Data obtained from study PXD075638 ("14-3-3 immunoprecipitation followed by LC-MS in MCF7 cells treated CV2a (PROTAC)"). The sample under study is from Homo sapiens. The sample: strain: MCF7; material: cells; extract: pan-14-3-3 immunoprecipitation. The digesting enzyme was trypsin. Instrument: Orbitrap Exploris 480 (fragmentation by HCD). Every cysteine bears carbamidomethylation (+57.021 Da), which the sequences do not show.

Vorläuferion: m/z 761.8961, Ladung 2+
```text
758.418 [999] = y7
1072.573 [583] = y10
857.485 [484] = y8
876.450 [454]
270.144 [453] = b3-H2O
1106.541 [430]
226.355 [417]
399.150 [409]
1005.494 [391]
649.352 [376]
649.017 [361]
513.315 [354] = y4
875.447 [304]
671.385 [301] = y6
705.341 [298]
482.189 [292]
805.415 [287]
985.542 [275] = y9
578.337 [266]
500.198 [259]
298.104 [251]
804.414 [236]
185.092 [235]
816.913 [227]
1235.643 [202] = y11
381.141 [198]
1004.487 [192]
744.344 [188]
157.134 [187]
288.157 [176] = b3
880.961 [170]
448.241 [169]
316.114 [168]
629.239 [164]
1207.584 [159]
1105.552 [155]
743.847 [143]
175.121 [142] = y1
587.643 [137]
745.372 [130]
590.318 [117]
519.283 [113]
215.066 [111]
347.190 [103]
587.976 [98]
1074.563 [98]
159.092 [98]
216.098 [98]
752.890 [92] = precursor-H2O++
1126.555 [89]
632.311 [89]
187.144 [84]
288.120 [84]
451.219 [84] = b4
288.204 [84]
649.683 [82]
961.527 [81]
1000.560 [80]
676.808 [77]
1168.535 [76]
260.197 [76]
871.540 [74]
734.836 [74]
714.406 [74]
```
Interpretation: SSLYSQVSGTPLQR, probability 99%
Formula: C65H107N19O23
Theoretical neutral mass: 1521.7787 Da
Precursor error: -0.7 ppm
Matched intensity: 30%
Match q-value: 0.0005
Source protein: Protein ITPRID2 (ITPRID2, P28290)
Neutral mass: 1521.778 Da